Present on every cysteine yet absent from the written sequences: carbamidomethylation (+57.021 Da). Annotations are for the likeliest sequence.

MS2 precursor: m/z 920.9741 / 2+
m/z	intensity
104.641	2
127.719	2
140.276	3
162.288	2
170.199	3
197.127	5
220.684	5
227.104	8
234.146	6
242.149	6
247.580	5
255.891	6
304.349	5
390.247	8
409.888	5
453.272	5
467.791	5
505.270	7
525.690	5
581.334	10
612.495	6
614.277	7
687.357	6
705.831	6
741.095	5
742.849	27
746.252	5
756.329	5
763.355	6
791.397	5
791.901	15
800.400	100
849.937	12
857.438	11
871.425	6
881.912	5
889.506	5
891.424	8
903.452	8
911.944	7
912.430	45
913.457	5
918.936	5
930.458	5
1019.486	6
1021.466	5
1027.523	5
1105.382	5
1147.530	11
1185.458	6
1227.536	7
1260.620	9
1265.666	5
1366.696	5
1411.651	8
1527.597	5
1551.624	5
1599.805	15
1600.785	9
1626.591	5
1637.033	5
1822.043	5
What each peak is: 800.40 = y13(2+), 1599.81 = y13, 791.90 = y13-NH3(2+), 849.94 = y14(2+), 1147.53 = y9, 581.33 = b6, 1260.62 = y10, 891.42 = y7, 390.25 = y3, 227.10 = internal-PE, 505.27 = y4, 1019.49 = y8, 687.36 = y11(2+), 242.15 = b3, 763.36 = y6, 234.15 = y2, 197.13 = internal-VP, 453.27 = internal-PELL, 791.40 = y13-H2O(2+)
Putative peptide: AAVPELLQQQEEDRSK
Confidence: 99%
Next best: none close
Modified residues: none; Chemical formula: C77H129N23O29; Calculated mass: 1839.9327 Da; Precursor mass error: +0.5 ppm; Explained intensity: 46%; Bonds covered: 11 of 15; Neutral mass: 1839.934 Da; Order not fixed by the main ion series: P4-E5, S15-K16

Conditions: Sample conditions: run type: standard. For these spectra the fragmentation method was HCD. Sample: chemically synthesised peptides.